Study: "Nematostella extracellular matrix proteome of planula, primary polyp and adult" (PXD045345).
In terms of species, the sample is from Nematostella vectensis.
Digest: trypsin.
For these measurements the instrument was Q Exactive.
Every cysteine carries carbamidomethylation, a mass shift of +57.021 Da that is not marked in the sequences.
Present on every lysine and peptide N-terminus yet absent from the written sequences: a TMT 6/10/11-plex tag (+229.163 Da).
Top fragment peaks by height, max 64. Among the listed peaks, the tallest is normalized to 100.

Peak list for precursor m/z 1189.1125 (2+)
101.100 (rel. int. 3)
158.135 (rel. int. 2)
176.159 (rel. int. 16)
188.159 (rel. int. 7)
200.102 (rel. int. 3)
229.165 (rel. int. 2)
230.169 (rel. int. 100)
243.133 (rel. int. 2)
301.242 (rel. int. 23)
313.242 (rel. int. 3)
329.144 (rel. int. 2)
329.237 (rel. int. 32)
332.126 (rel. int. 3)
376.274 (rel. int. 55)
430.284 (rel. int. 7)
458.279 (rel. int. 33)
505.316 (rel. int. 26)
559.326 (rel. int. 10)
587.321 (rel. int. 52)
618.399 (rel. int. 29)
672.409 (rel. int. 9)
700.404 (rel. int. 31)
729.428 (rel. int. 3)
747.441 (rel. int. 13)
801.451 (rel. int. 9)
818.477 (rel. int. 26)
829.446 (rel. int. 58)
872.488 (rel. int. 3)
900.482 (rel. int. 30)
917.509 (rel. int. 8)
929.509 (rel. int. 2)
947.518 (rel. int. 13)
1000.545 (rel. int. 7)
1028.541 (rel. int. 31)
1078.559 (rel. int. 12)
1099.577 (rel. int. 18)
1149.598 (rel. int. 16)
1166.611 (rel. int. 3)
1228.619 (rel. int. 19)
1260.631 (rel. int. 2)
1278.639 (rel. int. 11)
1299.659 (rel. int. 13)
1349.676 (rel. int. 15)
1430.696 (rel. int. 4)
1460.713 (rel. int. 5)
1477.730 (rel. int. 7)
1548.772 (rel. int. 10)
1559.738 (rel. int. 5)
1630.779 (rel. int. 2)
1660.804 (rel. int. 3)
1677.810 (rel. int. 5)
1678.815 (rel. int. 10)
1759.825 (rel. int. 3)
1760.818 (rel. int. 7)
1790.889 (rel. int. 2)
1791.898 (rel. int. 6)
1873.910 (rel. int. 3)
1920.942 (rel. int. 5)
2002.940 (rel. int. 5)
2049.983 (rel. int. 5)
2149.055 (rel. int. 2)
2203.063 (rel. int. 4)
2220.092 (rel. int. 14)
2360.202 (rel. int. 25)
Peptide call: VQ[+0.9840]ELEAQAEAMEAELEK
Confidence: very strong
Share of listed intensity explained: 85%; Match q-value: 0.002; Species: Nematostella vectensis; Observed mass: 2376.210 Da; Order not fixed by the main ion series: none
Ion assignments:
101.100 (rel. int. 3) [n/a]
158.135 (rel. int. 2) [n/a]
176.159 (rel. int. 16) [n/a]
188.159 (rel. int. 7) [n/a]
200.102 (rel. int. 3) [int. AQ]
229.165 (rel. int. 2) [n/a]
230.169 (rel. int. 100) [intact tag]
243.133 (rel. int. 2) [int. EL]
301.242 (rel. int. 23) [a1]
313.242 (rel. int. 3) [n/a]
329.144 (rel. int. 2) [int. EAQ]
329.237 (rel. int. 32) [b1]
332.126 (rel. int. 3) [int. EAM]
376.274 (rel. int. 55) [y1]
430.284 (rel. int. 7) [a2]
458.279 (rel. int. 33) [b2]
505.316 (rel. int. 26) [y2]
559.326 (rel. int. 10) [a3]
587.321 (rel. int. 52) [b3]
618.399 (rel. int. 29) [y3]
672.409 (rel. int. 9) [a4]
700.404 (rel. int. 31) [b4]
729.428 (rel. int. 3) [y4-18]
747.441 (rel. int. 13) [y4]
801.451 (rel. int. 9) [y5-17]
818.477 (rel. int. 26) [y5]
829.446 (rel. int. 58) [b5]
872.488 (rel. int. 3) [a6]
900.482 (rel. int. 30) [b6]
917.509 (rel. int. 8) [n/a]
929.509 (rel. int. 2) [y6-18]
947.518 (rel. int. 13) [y6]
1000.545 (rel. int. 7) [a7]
1028.541 (rel. int. 31) [b7]
1078.559 (rel. int. 12) [y7]
1099.577 (rel. int. 18) [b8]
1149.598 (rel. int. 16) [y8]
1166.611 (rel. int. 3) [n/a]
1228.619 (rel. int. 19) [b9]
1260.631 (rel. int. 2) [y9-18]
1278.639 (rel. int. 11) [y9]
1299.659 (rel. int. 13) [b10]
1349.676 (rel. int. 15) [y10]
1430.696 (rel. int. 4) [b11]
1460.713 (rel. int. 5) [y11-17]
1477.730 (rel. int. 7) [y11]
1548.772 (rel. int. 10) [y12]
1559.738 (rel. int. 5) [b12]
1630.779 (rel. int. 2) [b13]
1660.804 (rel. int. 3) [n/a]
1677.810 (rel. int. 5) [y13]
1678.815 (rel. int. 10) [n/a]
1759.825 (rel. int. 3) [b14]
1760.818 (rel. int. 7) [n/a]
1790.889 (rel. int. 2) [y14]
1791.898 (rel. int. 6) [n/a]
1873.910 (rel. int. 3) [n/a]
1920.942 (rel. int. 5) [n/a]
2002.940 (rel. int. 5) [n/a]
2049.983 (rel. int. 5) [n/a]
2149.055 (rel. int. 2) [n/a]
2203.063 (rel. int. 4) [n/a]
2220.092 (rel. int. 14) [n/a]
2360.202 (rel. int. 25) [n/a]